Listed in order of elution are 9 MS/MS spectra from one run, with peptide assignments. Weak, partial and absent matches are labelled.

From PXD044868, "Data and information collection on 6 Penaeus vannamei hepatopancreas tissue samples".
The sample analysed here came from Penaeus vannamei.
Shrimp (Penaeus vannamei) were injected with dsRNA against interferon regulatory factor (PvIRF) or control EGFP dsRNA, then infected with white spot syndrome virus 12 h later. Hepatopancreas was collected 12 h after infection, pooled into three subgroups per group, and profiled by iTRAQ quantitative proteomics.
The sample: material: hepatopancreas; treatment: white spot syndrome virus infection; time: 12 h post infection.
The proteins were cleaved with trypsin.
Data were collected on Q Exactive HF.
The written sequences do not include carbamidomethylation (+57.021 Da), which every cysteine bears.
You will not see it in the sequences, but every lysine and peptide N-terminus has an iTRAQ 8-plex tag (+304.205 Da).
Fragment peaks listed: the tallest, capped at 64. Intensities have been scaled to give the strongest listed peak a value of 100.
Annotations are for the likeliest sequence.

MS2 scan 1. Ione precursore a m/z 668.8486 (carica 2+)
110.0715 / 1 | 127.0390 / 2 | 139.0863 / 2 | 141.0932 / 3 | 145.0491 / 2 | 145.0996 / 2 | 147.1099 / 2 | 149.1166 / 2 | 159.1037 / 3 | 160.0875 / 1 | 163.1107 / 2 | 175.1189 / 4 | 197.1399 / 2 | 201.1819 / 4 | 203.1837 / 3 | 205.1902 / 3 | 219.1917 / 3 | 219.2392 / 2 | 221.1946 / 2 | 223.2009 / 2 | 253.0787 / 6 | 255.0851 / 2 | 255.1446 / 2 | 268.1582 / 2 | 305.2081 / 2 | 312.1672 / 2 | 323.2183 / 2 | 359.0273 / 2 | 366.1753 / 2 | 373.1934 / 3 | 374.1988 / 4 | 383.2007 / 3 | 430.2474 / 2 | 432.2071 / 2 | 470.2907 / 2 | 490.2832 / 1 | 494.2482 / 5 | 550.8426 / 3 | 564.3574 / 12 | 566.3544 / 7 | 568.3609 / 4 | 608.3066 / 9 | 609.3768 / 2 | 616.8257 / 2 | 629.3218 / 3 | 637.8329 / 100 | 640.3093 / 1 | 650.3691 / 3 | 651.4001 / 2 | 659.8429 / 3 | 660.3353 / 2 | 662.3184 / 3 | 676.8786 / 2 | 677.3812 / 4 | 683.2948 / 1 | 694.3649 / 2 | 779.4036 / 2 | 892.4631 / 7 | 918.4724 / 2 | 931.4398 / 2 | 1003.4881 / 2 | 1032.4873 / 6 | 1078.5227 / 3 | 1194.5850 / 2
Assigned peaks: {"y1": 175.1189, "y4": 430.2474, "y8": 931.4398, "b4": 779.4036, "prec-H2O++": 659.8429, "prec-NH3++": 660.3353}
Match: TMNQQPASR
Probability: 0.45
Next best: another sequence or form [0.55]

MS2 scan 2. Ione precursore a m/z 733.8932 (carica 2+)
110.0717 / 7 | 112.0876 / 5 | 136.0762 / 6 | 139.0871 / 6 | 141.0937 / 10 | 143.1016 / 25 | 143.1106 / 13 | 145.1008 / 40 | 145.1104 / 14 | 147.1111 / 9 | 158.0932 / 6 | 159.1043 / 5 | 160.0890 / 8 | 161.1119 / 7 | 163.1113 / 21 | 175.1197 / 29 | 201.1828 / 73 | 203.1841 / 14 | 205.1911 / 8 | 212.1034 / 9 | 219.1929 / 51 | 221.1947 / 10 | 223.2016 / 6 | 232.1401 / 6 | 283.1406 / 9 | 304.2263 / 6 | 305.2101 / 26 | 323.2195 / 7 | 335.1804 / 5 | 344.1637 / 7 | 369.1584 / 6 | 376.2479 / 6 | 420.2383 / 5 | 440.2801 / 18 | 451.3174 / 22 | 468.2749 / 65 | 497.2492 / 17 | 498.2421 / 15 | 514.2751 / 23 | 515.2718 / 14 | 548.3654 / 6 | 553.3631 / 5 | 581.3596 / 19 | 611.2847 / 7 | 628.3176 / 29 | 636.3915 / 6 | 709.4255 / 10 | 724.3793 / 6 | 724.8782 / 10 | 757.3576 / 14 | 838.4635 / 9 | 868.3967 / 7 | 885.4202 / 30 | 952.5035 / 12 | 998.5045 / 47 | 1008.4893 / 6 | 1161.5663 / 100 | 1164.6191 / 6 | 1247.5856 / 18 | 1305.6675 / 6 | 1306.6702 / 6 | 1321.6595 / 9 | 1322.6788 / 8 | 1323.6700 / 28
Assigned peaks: {"y1": 175.1197, "y2": 232.1401, "y5": 514.2751, "y6": 628.3176, "y7": 757.3576, "y8": 885.4202, "y9": 998.5045, "b1": 468.2749, "b2": 581.3596, "b3": 709.4255, "b4": 838.4635, "b5": 952.5035, "y1-NH3": 158.0932, "y5-NH3": 497.2492, "y6-NH3": 611.2847, "y8-NH3": 868.3967, "a1": 440.2801, "a2": 553.3631, "prec-H2O++": 724.3793, "prec-NH3++": 724.8782, "int. PNA": 283.1406, "immonium R-NH3": 112.0876, "immonium Y": 136.0762}
Match: YIQENPNAGR isolated at M+1
Probability: 0.99

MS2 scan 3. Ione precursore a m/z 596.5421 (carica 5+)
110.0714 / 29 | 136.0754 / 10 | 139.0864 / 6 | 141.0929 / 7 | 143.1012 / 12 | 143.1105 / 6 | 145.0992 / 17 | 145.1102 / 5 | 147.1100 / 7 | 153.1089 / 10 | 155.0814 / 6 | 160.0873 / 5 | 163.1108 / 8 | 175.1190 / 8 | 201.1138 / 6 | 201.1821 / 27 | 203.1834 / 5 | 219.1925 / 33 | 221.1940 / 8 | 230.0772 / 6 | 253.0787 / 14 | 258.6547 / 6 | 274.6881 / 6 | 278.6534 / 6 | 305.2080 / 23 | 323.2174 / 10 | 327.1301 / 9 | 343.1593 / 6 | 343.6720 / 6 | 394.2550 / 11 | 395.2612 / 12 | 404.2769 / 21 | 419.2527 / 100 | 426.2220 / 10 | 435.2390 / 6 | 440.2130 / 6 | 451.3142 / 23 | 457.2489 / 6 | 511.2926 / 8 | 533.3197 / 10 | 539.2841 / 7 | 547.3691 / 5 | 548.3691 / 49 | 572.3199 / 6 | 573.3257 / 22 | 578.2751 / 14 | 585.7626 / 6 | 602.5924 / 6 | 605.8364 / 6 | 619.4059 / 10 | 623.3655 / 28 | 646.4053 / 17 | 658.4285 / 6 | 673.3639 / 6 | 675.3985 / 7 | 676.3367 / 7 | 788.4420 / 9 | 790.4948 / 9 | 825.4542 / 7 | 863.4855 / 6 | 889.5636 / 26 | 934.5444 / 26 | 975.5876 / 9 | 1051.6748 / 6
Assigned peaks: {"y1": 451.3142, "y2": 548.3691, "y2++": 274.6881, "y3": 619.4059, "y5": 863.4855, "y8++": 605.8364, "y11++": 934.5444, "y11+++": 623.3655, "b1": 419.2527, "b3": 573.3257, "int. PNN(deam)": 327.1301, "int. NN(deam)L": 343.1593, "int. PNN(deam)L": 440.2130, "int. PNN(deam)LV": 539.2841, "immonium H": 110.0714}
Match: NPGPNN(deam)LVPQKPLHEDAPK
Probability: 0.40
Next best: NPGPN(deam)NLVPQKPLHEDAPK [0.30]; NPGPNNLVPQKPLHEDAPK isolated at M+1 [0.20]; another sequence or form [0.10]

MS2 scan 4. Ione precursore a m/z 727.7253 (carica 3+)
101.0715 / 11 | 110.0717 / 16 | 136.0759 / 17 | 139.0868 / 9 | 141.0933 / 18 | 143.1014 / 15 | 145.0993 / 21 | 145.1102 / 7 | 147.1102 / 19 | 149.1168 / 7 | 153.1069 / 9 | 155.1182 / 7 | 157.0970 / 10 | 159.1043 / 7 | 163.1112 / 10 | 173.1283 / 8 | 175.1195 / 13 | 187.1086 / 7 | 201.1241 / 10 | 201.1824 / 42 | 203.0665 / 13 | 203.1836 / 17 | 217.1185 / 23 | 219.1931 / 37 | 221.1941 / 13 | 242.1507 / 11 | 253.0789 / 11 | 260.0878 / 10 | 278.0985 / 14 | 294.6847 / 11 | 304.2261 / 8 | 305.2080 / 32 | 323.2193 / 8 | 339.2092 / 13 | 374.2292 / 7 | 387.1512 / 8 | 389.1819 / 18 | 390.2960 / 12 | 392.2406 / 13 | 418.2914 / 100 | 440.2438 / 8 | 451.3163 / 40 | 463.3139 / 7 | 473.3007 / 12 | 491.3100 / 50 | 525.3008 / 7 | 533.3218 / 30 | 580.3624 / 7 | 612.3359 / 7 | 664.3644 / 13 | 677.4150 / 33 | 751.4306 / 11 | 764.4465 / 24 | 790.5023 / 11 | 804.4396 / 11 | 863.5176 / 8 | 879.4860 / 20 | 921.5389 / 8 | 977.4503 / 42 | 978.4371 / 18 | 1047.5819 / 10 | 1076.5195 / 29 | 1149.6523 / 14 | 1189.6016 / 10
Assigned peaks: {"y1": 451.3163, "y2": 580.3624, "y3": 677.4150, "y3++": 339.2092, "y4": 764.4465, "y5": 863.5176, "b2": 525.3008, "b3": 612.3359, "b6": 977.4503, "b7": 1076.5195, "b8": 1189.6016, "immonium Q": 101.0715, "immonium Y": 136.0759}
Match: GYSYSDVIQVSPEK isolated at M+1
Probability: 0.90
Next best: GYSYSDVIQ(deam)VSPEK [0.05]
Either deamidation, or the instrument picked a heavier isotope.

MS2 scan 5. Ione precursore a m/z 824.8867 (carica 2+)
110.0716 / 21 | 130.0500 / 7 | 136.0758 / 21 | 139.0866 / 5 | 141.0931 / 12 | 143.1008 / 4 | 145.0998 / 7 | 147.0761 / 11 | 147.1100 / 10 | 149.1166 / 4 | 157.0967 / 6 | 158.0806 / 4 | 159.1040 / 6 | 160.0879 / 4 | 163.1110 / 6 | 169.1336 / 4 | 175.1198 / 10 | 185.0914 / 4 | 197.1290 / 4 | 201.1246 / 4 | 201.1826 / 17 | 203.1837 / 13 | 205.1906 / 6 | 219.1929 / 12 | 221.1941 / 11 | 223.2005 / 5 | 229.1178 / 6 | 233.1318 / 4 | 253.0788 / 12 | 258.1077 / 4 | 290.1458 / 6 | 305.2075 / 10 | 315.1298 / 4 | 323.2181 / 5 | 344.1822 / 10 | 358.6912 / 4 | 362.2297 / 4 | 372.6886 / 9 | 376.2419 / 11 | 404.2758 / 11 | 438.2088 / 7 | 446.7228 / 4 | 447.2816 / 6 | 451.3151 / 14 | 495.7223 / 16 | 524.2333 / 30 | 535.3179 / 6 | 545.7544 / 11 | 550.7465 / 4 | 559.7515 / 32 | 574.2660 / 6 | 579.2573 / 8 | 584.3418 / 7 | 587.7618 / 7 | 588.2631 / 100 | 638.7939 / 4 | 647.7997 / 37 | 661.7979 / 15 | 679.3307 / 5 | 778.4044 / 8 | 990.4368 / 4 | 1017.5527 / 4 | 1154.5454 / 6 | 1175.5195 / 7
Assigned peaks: {"y1": 147.0761, "b1": 362.2297, "b4": 679.3307, "b5": 778.4044, "b8": 1154.5454, "y1-NH3": 130.0500, "y2-NH3": 258.1077, "y3-NH3": 315.1298, "immonium Y": 136.0758}
Match: GMEGVFNDYGQQ
Probability: 0.65
Next best: another sequence or form [0.35]

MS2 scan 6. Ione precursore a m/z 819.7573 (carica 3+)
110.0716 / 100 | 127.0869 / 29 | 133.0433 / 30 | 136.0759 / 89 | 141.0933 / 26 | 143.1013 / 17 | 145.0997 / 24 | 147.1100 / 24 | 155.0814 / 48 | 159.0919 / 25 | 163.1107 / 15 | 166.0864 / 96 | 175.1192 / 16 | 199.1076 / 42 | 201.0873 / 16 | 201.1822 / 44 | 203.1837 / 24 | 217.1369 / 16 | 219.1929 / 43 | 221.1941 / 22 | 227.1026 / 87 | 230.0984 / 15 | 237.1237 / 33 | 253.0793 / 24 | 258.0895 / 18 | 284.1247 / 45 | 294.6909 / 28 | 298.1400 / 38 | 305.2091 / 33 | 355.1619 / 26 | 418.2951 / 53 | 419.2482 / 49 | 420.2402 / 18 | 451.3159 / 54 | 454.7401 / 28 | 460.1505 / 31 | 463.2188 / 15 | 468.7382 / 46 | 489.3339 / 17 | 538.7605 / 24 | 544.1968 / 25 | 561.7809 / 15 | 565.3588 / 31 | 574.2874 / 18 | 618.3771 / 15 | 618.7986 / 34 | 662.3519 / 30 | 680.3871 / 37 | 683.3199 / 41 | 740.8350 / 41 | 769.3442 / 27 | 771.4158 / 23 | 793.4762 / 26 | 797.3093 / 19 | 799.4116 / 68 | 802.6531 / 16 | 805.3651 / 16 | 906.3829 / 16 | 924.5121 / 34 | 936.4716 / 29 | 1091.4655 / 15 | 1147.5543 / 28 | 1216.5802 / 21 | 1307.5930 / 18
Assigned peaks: {"y1": 451.3159, "y2": 565.3588, "y3": 680.3871, "y4": 793.4762, "y5": 924.5121, "b1": 418.2951, "b2": 489.3339, "b3": 618.3771, "b8": 1147.5543, "b9": 1307.5930, "immonium C(cam)": 133.0433}
Match: IAENN(deam)NDACLIMIDNK
Probability: 0.35
Next best: IAENNN(deam)DACLIMIDNK [0.30]; IAEN(deam)NNDACLIMIDNK [0.30]
Same sequence; the site is what is uncertain.

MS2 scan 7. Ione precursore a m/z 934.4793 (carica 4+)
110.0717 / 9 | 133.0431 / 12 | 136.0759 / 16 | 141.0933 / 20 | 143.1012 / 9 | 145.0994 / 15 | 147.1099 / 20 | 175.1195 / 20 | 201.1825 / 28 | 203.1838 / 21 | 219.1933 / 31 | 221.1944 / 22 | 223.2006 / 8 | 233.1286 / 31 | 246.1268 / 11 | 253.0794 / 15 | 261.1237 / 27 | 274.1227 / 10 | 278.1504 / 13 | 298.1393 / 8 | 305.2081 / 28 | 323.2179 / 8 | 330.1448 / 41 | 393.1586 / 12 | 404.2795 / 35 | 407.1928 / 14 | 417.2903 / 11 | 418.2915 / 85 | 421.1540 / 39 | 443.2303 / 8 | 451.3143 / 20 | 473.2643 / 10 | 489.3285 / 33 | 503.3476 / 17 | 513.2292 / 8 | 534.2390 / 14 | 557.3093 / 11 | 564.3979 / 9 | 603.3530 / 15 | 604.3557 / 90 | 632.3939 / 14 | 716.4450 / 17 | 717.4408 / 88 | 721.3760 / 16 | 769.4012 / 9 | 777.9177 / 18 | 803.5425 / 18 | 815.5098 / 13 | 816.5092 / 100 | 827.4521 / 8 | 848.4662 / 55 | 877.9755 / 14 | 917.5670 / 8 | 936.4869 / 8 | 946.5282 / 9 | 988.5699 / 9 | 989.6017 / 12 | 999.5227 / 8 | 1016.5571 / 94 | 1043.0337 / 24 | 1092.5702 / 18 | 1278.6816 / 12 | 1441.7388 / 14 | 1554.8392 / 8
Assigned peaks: {"y1": 175.1195, "y4": 803.5425, "y6": 989.6017, "y8": 1278.6816, "y9": 1441.7388, "y9++": 721.3760, "y10": 1554.8392, "y10++": 777.9177, "y11++": 827.4521, "y12++": 877.9755, "y14++": 999.5227, "y15++": 1043.0337, "y16++": 1092.5702, "b1": 404.2795, "b2": 503.3476, "b3": 632.3939, "b5": 848.4662, "b7": 1016.5571, "y10-NH3++": 769.4012, "a7": 988.5699, "int. PYC": 421.1540, "int. PYCI": 534.2390, "immonium C(cam)": 133.0431, "immonium Y": 136.0759}
Match: VVETDPAPYCIVSQDTVIYCEGEPVKR isolated at M+2
Probability: 0.99

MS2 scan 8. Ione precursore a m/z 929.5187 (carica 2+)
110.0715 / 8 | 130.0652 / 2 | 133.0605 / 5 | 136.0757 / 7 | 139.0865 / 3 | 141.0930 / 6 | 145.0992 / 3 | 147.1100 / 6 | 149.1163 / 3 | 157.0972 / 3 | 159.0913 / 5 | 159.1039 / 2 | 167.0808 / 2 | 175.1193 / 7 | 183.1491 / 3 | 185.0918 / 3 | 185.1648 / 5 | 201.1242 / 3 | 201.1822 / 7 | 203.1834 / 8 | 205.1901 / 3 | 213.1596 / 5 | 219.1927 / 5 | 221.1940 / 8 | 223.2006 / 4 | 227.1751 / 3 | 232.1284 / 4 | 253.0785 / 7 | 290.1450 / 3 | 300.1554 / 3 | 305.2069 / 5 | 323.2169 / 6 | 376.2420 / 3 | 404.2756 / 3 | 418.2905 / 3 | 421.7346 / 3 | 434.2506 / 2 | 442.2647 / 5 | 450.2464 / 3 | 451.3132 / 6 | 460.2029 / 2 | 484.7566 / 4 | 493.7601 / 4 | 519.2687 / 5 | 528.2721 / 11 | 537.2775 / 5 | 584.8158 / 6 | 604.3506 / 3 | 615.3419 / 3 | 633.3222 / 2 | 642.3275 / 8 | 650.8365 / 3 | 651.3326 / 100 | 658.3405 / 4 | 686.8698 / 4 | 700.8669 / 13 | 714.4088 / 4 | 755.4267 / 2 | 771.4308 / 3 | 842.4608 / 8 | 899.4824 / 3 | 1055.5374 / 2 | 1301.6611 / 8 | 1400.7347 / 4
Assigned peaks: {"y1": 133.0605, "y2": 232.1284, "b1": 442.2647, "b3": 658.3405, "b4": 771.4308, "b5": 842.4608, "b6": 899.4824, "b7++": 493.7601, "b8++": 537.2775, "b10": 1301.6611, "b10++": 651.3326, "b11": 1400.7347, "b11++": 700.8669, "b7-H2O++": 484.7566, "b8-H2O": 1055.5374, "b8-H2O++": 528.2721, "b9-H2O++": 584.8158, "b10-H2O++": 642.3275, "int. VI-CO": 185.1648, "int. SL": 201.1242, "int. VI": 213.1596, "int. IL": 227.1751, "int. DLA": 300.1554, "immonium H": 110.0715}
Match: HTDLAGSSLDVILVN
Probability: 0.99

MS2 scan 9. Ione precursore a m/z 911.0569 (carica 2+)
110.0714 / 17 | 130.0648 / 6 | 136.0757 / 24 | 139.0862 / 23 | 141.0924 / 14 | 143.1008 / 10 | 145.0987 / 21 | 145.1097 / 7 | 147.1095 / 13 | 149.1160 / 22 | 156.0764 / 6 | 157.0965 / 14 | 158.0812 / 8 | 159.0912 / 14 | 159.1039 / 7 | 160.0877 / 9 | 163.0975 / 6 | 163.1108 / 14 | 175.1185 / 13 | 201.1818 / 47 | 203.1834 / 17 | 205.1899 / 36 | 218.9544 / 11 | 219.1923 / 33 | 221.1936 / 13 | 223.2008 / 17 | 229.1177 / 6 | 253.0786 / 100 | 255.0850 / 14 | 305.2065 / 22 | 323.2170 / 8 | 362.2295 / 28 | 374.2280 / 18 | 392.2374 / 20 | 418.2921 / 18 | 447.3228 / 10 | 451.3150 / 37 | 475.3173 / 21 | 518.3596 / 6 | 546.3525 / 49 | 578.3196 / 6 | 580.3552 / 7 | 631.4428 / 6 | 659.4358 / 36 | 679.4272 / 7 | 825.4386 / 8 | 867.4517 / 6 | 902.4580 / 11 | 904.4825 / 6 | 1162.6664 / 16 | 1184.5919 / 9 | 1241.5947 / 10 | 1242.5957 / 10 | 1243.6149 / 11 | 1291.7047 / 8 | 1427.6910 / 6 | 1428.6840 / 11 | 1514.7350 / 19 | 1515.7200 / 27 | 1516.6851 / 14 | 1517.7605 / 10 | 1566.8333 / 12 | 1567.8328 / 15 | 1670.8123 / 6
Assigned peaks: {"y1": 451.3150, "y2": 580.3552, "y3": 679.4272, "y7": 1162.6664, "b1": 362.2295, "b2": 475.3173, "b3": 546.3525, "b4": 659.4358, "a2": 447.3228, "a3": 518.3596, "a4": 631.4428, "immonium W": 159.0912}
Match: GIALPSWIVEK
Probability: 0.99